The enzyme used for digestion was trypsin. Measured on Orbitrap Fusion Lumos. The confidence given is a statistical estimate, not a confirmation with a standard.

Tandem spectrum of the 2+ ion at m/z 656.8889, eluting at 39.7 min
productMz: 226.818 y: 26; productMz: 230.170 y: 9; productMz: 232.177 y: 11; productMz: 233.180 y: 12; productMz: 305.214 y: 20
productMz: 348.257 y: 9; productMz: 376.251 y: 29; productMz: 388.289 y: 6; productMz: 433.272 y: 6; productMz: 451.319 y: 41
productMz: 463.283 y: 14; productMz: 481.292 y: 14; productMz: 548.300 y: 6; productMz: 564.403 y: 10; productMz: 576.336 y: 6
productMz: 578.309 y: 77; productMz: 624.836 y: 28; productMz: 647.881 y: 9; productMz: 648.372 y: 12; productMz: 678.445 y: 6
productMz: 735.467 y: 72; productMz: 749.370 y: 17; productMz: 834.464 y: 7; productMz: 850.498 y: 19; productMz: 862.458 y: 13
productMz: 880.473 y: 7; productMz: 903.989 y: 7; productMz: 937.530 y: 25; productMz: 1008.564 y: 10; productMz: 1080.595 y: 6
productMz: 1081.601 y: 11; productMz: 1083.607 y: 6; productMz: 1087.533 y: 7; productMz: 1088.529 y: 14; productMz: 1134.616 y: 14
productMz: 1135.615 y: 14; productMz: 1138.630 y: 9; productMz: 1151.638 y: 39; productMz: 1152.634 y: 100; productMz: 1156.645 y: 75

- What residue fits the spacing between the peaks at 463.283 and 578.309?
  Delta = 115.026; match: asparagine (N) with deamidation (residue mass 115.027).

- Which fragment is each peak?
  [(578.309, "b3"), (735.467, "y4"), (451.319, "y1"), (376.251, "b1"), (937.530, "y6"), (305.214, "whole tag"), (850.498, "y5"), (749.370, "b5"), (463.283, "b2"), (862.458, "b6"), (648.372, "precursor-NH3(2+)"), (564.403, "y2"), (348.257, "a1"), (647.881, "precursor-H2O(2+)"), (834.464, "a6"), (678.445, "y3")]

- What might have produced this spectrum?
  #1 (tmtpro)-ASN(deam)GNLK(tmtpro) (0.99)

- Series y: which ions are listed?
  y1, y2, y3, y4, y5 and y6.